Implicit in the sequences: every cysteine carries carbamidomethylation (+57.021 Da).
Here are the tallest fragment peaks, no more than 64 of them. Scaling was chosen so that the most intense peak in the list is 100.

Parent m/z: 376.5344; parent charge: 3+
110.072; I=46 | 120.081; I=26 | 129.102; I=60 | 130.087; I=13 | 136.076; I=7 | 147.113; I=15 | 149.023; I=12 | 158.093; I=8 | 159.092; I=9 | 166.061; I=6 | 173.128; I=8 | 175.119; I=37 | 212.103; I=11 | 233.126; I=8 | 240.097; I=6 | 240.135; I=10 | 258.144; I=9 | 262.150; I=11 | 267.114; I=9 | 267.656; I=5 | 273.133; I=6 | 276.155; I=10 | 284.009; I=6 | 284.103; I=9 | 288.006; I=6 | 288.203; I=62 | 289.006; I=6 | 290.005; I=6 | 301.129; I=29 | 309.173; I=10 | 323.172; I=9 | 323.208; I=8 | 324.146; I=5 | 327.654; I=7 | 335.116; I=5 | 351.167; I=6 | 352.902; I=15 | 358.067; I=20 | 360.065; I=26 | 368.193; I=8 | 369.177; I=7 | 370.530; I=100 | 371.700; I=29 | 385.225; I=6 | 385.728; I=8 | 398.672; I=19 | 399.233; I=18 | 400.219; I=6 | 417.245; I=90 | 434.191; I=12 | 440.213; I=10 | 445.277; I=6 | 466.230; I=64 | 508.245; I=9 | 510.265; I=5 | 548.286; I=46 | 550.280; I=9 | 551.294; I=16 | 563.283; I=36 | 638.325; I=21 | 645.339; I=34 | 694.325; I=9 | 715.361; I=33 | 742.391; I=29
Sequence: QEKPPMEIR
Certainty: 0.99
Modified residues: none
Calculated monoisotopic mass: 1126.5805 Da
Share of listed intensity explained: 53%
From protein: Vasculin-like protein 1 (GPBP1L1, Q9HC44)
Residues: 133-141
Taxon: Homo sapiens
Neutral mass: 1126.581 Da
What each peak is:
110.072; I=46 unassigned | 120.081; I=26 unassigned | 129.102; I=60 unassigned | 130.087; I=13 unassigned | 136.076; I=7 unassigned | 147.113; I=15 unassigned | 149.023; I=12 unassigned | 158.093; I=8 y1-NH3 | 159.092; I=9 unassigned | 166.061; I=6 unassigned | 173.128; I=8 unassigned | 175.119; I=37 y1 | 212.103; I=11 unassigned | 233.126; I=8 b4-H2O 2+ | 240.097; I=6 b2-H2O | 240.135; I=10 int. EK-H2O | 258.144; I=9 int. EK | 262.150; I=11 unassigned | 267.114; I=9 unassigned | 267.656; I=5 unassigned | 273.133; I=6 unassigned | 276.155; I=10 unassigned | 284.009; I=6 unassigned | 284.103; I=9 unassigned | 288.006; I=6 unassigned | 288.203; I=62 y2 | 289.006; I=6 unassigned | 290.005; I=6 unassigned | 301.129; I=29 unassigned | 309.173; I=10 unassigned | 323.172; I=9 y5 2+ | 323.208; I=8 int. KPP | 324.146; I=5 unassigned | 327.654; I=7 unassigned | 335.116; I=5 unassigned | 351.167; I=6 unassigned | 352.902; I=15 unassigned | 358.067; I=20 unassigned | 360.065; I=26 unassigned | 368.193; I=8 b3-H2O | 369.177; I=7 b3-NH3 | 370.530; I=100 precursor-H2O 3+ | 371.700; I=29 y6 2+ | 385.225; I=6 unassigned | 385.728; I=8 unassigned | 398.672; I=19 unassigned | 399.233; I=18 y3-H2O | 400.219; I=6 y3-NH3 | 417.245; I=90 y3 | 434.191; I=12 unassigned | 440.213; I=10 unassigned | 445.277; I=6 unassigned | 466.230; I=64 b4-NH3 | 508.245; I=9 unassigned | 510.265; I=5 unassigned | 548.286; I=46 y4 | 550.280; I=9 unassigned | 551.294; I=16 unassigned | 563.283; I=36 b5-NH3 | 638.325; I=21 unassigned | 645.339; I=34 y5 | 694.325; I=9 b6-NH3 | 715.361; I=33 unassigned | 742.391; I=29 y6

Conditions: The analysed material came from Homo sapiens. Which fragmentation method? HCD.